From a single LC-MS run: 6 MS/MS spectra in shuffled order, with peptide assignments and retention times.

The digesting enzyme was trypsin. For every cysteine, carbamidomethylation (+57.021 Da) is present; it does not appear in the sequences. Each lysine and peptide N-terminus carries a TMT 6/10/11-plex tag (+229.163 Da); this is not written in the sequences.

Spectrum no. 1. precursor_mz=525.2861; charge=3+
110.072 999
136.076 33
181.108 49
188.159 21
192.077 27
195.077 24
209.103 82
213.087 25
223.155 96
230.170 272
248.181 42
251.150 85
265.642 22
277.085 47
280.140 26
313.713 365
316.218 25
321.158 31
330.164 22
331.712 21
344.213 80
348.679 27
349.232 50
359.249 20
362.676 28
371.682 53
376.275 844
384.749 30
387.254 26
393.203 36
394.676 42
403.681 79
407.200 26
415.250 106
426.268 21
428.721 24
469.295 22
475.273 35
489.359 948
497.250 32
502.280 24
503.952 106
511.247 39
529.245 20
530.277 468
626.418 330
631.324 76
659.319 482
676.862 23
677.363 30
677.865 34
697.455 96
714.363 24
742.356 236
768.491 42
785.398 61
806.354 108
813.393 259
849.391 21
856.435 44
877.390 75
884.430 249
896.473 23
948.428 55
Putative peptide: NADEM[Oxidation]AAHLK
Probability correct: 99%
Marked peaks:
110.072	H immonium
489.359	y2
376.275	y1
659.319	b4
530.277	b3
313.713	y3++
626.418	y3
230.170	cleaved tag
813.393	b6-CH4SO
884.430	b7-CH4SO
742.356	b5-CH4SO
806.354	b5
415.250	b2
503.952	precursor-CH4SO+++
223.155	int. HL-CO
697.455	y4
251.150	int. HL
209.103	int. AH
344.213	b1
631.324	a4
877.390	b6
948.428	b7
349.232	y4++
181.108	int. AH-CO
277.085	int. EM[Oxidation]
768.491	y5
384.749	y5++
387.254	a2
280.140	int. AAH
316.218	a1
502.280	a3
849.391	a6
359.249	y1-NH3
Retention time: 30.2 min

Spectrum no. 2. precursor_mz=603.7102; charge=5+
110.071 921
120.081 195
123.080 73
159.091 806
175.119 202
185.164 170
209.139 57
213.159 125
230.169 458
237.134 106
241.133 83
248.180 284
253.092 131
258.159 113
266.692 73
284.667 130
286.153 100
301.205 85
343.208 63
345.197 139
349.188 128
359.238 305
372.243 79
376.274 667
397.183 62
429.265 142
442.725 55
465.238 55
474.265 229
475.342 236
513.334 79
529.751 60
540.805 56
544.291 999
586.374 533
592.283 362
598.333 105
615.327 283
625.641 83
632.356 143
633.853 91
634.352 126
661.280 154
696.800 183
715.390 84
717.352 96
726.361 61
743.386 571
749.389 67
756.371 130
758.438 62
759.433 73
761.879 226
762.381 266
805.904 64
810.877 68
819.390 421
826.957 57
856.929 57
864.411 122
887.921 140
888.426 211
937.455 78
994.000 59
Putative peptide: AAGDAQWVLVHDAARPCLHQDDLAR
Probability correct: 99%
Marked peaks:
544.291	b4
110.071	H immonium
159.091	W immonium
743.386	b6
230.169	cleaved tag
819.390	y14++
592.283	y15+++
359.238	y3
615.327	b5
762.381	y13++ 13C
474.265	y4
761.879	y13++
888.426	y15++ 13C
175.119	y1
185.164	int. VL-CO
429.265	b3
887.921	y15++
253.092	int. HD
213.159	int. VL
258.159	int. WV-CO
237.134	int. VH
286.153	int. WV
717.352	y6
301.205	b1
715.390	a6
372.243	b2
937.455	y16++
810.877	y14-NH3++
726.361	y12++
994.000	y17++
209.139	int. VH-CO
Retention time: 80.7 min

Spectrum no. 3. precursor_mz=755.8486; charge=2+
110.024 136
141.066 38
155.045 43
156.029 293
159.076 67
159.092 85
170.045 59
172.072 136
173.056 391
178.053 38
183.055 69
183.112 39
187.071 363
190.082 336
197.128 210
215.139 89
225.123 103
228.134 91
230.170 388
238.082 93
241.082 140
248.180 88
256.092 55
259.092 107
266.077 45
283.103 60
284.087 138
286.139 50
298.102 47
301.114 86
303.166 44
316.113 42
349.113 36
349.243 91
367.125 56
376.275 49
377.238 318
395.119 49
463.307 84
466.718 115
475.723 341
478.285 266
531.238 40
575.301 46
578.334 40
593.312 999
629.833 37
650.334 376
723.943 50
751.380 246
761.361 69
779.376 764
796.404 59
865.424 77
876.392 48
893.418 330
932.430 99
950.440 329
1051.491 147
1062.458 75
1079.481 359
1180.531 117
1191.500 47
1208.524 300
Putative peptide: FTDGENGEEING
Probability correct: 99%
Marked peaks:
593.312	b3
779.376	b5
173.056	y2-NH3
230.170	cleaved tag
650.334	b4
187.071	int. GE
1079.481	b8
190.082	y2
893.418	b6
950.440	b7
377.238	b1
1208.524	b9
478.285	b2
751.380	a5
1051.491	a8
241.082	int. EE-H2O
172.072	y2-H2O
1180.531	a9
259.092	int. EE
932.430	b7-H2O
349.243	a1
228.134	int. IN
301.114	int. GEN
865.424	a6
1062.458	b8-NH3
761.361	b5-H2O
159.076	int. GE-CO
283.103	int. GEN-H2O
286.139	y3-NH3
876.392	b6-NH3
298.102	int. GEE-H2O
1191.500	b9-NH3
575.301	b3-H2O
303.166	y3
316.113	int. GEE
Retention time: 43.8 min

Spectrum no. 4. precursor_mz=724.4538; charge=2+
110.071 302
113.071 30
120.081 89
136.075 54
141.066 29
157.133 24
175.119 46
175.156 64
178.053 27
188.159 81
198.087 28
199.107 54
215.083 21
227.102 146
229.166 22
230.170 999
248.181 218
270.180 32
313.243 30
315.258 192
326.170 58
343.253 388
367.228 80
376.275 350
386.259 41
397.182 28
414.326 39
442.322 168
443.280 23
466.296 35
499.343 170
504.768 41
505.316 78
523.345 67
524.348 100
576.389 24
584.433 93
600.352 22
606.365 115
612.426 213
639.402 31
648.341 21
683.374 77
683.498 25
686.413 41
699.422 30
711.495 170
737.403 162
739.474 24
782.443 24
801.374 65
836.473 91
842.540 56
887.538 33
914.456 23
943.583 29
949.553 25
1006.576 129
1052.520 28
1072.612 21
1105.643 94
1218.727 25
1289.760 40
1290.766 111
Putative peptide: LVGLVMTEK
Probability correct: 99%
Marked peaks:
230.170	cleaved tag
343.253	b1
376.275	y1
612.426	b4
315.258	a1
711.495	b5
499.343	b3
442.322	b2
737.403	y4
1006.576	y7
606.365	y3
1105.643	y8
584.433	a4
836.473	y5
505.316	y2
842.540	b6
414.326	a2
270.180	int. VGL
943.583	b7
683.498	a5
949.553	y6
Retention time: 60.7 min

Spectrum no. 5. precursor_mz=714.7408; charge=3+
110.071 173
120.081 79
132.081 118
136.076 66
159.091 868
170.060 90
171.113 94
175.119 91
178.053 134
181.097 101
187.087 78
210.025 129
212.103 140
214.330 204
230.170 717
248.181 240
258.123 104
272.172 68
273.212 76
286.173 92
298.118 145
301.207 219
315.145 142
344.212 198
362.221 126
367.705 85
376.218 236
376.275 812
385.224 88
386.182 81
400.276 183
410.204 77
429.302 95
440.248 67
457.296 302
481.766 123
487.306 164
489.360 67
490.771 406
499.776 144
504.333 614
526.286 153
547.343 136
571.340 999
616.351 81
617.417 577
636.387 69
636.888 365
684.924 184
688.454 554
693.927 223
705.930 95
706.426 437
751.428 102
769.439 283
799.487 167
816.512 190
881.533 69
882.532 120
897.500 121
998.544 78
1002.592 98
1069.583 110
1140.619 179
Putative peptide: NINPTQTAAWQALQK
Probability correct: 99%
Marked peaks:
571.340	b3
159.091	W immonium
376.275	y1
230.170	cleaved tag
504.333	y2
617.417	y3
688.454	y4
457.296	b2
769.439	b5
344.212	b1
816.512	y5
1140.619	b9
799.487	y5-NH3
487.306	y2-NH3
315.145	int. WQ
212.103	int. NP
897.500	b6
1069.583	b8
258.123	int. AW
751.428	b5-H2O
1002.592	y6
429.302	a2
386.182	int. AWQ
998.544	b7
Retention time: 55.7 min

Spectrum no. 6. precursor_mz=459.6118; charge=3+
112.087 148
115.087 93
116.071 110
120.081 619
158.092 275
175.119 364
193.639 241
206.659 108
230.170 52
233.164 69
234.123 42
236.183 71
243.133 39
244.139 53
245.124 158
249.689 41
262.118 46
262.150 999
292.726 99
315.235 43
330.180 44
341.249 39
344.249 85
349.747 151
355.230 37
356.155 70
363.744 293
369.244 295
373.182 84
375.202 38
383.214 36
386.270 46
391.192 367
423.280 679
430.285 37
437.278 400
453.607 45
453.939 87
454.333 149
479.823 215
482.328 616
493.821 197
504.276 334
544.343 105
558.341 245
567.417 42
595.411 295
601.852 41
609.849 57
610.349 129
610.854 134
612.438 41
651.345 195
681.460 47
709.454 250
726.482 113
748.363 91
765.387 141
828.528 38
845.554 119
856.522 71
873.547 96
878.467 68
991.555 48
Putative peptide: RLLNFLESR
Probability correct: 99%
Marked peaks:
262.150	y2
120.081	F immonium
482.328	b2-NH3
437.278	b5++
391.192	y3
175.119	y1
504.276	y4
595.411	b3-NH3
363.744	b4++
158.092	y1-NH3
709.454	b4-NH3
558.341	b7++
193.639	b1++
493.821	b6++
651.345	y5
245.124	y2-NH3
112.087	R-NH3 immonium
765.387	y6
845.554	a5
726.482	b4
873.547	b5
748.363	y6-NH3
453.939	precursor-NH3+++
373.182	y3-H2O
856.522	b5-NH3
878.467	y7
244.139	y2-H2O
230.170	cleaved tag
991.555	y8
386.270	b1
262.118	int. NF
453.607	precursor-H2O+++
234.123	int. NF-CO
612.438	b3
601.852	b8++
243.133	int. LE
375.202	int. LNF
355.230	b4-NH3++
Retention time: 84.8 min